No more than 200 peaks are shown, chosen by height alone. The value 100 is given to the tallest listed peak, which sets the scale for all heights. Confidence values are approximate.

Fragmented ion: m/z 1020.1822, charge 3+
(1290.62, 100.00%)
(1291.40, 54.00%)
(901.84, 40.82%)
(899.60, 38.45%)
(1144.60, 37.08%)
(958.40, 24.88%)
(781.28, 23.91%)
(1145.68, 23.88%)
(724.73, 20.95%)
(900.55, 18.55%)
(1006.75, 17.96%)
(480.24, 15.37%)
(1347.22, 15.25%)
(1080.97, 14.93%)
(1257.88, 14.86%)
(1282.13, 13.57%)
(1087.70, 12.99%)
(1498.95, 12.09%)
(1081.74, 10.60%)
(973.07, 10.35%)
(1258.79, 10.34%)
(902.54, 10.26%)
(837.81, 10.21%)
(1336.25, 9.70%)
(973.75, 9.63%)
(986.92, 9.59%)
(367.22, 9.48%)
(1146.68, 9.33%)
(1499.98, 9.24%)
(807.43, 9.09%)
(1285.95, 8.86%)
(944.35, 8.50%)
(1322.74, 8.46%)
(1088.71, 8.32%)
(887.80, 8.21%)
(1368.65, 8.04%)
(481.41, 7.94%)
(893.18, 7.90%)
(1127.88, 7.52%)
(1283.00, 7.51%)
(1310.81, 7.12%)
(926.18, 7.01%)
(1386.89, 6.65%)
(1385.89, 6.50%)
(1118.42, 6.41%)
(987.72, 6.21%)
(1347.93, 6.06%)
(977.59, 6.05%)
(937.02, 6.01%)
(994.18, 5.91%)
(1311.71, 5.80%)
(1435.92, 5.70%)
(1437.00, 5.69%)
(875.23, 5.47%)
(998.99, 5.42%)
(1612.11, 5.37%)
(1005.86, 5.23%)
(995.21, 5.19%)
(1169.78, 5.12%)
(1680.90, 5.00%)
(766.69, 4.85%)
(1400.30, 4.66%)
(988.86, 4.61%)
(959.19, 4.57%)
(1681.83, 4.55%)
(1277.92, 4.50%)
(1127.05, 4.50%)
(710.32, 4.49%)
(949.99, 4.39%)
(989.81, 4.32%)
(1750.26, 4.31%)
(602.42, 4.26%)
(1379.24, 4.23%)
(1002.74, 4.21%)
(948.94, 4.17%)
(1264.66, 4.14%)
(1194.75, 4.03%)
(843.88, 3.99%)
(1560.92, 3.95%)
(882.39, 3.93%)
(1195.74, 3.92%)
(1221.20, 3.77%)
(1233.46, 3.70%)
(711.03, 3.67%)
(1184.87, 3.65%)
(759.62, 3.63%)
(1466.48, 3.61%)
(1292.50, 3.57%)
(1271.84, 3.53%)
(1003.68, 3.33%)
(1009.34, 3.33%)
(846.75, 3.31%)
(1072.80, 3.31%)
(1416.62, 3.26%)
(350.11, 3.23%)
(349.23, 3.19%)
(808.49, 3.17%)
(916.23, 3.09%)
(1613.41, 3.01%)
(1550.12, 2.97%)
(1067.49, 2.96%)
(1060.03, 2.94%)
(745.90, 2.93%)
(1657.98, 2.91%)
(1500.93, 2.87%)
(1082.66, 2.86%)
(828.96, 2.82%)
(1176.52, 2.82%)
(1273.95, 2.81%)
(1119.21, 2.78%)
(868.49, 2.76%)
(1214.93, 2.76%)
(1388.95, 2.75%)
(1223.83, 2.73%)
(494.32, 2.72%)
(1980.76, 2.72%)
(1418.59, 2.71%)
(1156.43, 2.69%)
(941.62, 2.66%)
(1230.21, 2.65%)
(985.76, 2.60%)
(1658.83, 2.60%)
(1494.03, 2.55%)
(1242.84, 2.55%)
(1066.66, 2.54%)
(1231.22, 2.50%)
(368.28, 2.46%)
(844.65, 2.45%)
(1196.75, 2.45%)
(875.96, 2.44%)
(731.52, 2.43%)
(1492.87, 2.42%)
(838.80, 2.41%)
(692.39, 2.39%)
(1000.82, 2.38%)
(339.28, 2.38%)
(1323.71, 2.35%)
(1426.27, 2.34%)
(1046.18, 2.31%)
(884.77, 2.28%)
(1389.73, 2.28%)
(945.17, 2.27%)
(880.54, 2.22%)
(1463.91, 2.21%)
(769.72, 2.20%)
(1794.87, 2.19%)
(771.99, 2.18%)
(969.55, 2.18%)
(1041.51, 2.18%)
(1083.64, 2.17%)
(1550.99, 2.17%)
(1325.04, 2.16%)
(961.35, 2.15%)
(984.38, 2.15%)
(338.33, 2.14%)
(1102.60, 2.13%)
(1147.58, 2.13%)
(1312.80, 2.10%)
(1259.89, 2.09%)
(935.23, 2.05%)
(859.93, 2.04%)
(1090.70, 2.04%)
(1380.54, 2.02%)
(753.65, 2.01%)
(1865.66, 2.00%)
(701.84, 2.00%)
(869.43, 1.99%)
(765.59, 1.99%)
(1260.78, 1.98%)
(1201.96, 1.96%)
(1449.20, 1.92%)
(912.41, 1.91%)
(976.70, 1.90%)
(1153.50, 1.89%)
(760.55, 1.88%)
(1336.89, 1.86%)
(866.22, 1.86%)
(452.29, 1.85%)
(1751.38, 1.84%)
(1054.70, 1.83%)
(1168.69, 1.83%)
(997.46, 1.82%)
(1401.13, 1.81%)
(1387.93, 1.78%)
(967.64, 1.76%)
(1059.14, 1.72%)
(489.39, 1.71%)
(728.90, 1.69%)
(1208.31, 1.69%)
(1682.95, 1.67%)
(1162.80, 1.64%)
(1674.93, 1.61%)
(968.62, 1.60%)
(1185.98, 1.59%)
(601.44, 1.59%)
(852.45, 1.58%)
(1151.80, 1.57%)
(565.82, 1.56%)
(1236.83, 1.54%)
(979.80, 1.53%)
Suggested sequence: (+43.01)-VSHLPDDQFLDHIIQLGGMPAELVENK
Conf.: 0.80
Runners-up: none
Peak identities:
m/z 339.28: a3
m/z 367.22: b3
m/z 368.28: b3 isotope
m/z 480.24: b4
m/z 602.42: y5
m/z 692.39: b6
m/z 724.73: b12(2+)
m/z 731.52: y6
m/z 781.28: b13(2+)
m/z 807.43: b7
m/z 808.49: b7 isotope
m/z 837.81: b14(2+)
m/z 899.60: y8
m/z 900.55: y8 isotope
m/z 901.84: b15(2+)
m/z 958.40: b16(2+)
m/z 973.07: y26(3+)
m/z 986.92: b17(2+)
m/z 1080.97: b19(2+)
m/z 1087.70: y10
m/z 1088.71: y10 isotope
m/z 1144.60: y11
m/z 1145.68: y11 isotope
m/z 1257.88: y12
m/z 1258.79: y12 isotope
m/z 1285.95: b23(2+)
m/z 1290.62: y23(2+)
m/z 1310.81: b11
m/z 1311.71: b11 isotope
m/z 1385.89: y13
m/z 1386.89: y13 isotope
m/z 1498.95: y14
m/z 1499.98: y14 isotope
m/z 1560.92: b13
m/z 1612.11: y15

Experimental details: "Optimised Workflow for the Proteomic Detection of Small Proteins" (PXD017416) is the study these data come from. The sample comes from Bacillus subtilis subsp. subtilis str. 168. The digest was prepared with trypsin. Ions fragmented via CID. Fragment masses are of low resolution, good to about 0.5 m/z.